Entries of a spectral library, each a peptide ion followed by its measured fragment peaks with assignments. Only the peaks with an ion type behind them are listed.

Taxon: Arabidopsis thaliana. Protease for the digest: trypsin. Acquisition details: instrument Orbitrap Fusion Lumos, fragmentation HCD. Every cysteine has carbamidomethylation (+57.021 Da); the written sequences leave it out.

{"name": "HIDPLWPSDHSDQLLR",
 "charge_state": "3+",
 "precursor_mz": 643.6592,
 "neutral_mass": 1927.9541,
 "mz_array": [110.071, 159.091, 175.118, 183.148, 201.123, 211.144, 223.155, 229.118, 251.150, 326.171, 348.166, 366.178, 434.735, 529.344, 548.319, 576.312, 584.290, 668.817, 677.328, 731.402, 762.385, 782.399, 868.463, 983.492, 1070.517, 1167.570, 1353.645],
 "intensity_array": [57, 63, 26, 11, 9, 14, 65, 10, 35, 28, 17, 30, 12, 16, 16, 28, 48, 10, 12, 25, 29, 10, 30, 9, 23, 100, 11],
 "ann": ["imm(H)", "imm(W)", "y_1", "int. PL-CO", "int. ID-CO", "int. PL", "a_2", "int. ID", "b_2", "int. IDP", "b_3-H2O", "b_3", "y_7++", "y_4", "a_5", "b_5", "y_10++", "y_11-NH3++", "y_11++", "y_6", "b_6", "y_13++", "y_7", "y_8", "y_9", "y_10", "y_11"]}
Confidence: secure